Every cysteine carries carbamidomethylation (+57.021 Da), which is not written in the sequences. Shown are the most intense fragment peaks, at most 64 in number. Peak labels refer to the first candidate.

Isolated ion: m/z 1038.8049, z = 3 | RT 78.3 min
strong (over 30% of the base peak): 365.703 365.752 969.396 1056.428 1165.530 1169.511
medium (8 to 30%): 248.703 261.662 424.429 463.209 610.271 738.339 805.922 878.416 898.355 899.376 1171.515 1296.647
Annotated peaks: 463.209: y3, 610.271: y4, 738.339: y5, 898.355: y6, 969.396: y7, 1056.428: y8, 1165.530: b10-H2O, 1169.511: y9, 1296.647: b11
Best hit: EWQSSMLHIAIEGGCFVLSACQFCQR (highly likely, 90%)
Molecular formula: C134H204N38O40S4
Calculated monoisotopic mass: 3113.3980 Da
Error: -1.6 ppm
Matched intensity: 63%
Cleavages seen: 8 of 25
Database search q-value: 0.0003
Neutral mass: 3113.393 Da
Stretches of unproven order: E1-I11, E12-V17, C24-R26

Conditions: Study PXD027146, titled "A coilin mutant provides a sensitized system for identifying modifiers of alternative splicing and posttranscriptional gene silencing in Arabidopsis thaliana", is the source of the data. Derived from Arabidopsis thaliana. 2-week-old seedlings ground in liquid nitrogen, extracted in SPII+ buffer, anti-FLAG M2 or RFP-trap magnetic bead IP; digested peptides run on an Ultimate 3000 nanoLC with a 90 min gradient on a Q Exactive; Proteome Discoverer search against Araport11. Sample conditions: strain: Col-0; material: seedlings; time: 2 weeks old. Proteolysis was carried out with trypsin. Instrument and fragmentation method: Q Exactive, HCD.